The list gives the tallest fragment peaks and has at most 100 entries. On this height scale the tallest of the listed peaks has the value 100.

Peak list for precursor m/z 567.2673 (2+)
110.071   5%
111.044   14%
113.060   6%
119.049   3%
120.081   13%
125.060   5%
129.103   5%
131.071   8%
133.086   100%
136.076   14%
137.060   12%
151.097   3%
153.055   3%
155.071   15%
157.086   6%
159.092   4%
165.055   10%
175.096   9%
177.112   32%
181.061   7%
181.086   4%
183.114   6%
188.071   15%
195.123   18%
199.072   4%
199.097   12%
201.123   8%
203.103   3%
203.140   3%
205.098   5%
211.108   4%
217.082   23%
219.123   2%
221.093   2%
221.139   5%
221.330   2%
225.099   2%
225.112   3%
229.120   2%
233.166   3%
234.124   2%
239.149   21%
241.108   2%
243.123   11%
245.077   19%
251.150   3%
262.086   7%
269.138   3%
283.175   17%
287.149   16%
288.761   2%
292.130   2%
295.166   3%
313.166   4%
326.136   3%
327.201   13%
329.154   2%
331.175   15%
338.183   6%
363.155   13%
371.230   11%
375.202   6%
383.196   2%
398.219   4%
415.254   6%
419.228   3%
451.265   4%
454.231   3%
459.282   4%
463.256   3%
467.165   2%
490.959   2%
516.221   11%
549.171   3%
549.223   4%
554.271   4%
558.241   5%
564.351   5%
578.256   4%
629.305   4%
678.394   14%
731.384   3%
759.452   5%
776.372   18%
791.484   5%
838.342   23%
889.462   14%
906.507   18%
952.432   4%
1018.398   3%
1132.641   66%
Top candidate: DEIFLHSSW
Est. probability: 90%
Protein: Inactive cytidine monophosphate-N-acetylneuraminic acid hydroxylase (CMAHP, Q9Y471); Species: Homo sapiens; Observed mass: 1132.520 Da
Fragment annotation:
110.07: immonium H
120.08: immonium F
159.09: immonium W
205.10: y1
217.08: a2
245.08: b2
292.13: y2
516.22: y4
629.31: y5
776.37: y6
889.46: y7

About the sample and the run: The specimen is from Homo sapiens. There was no protease digestion in this experiment. Spectrometer: Orbitrap Ascend.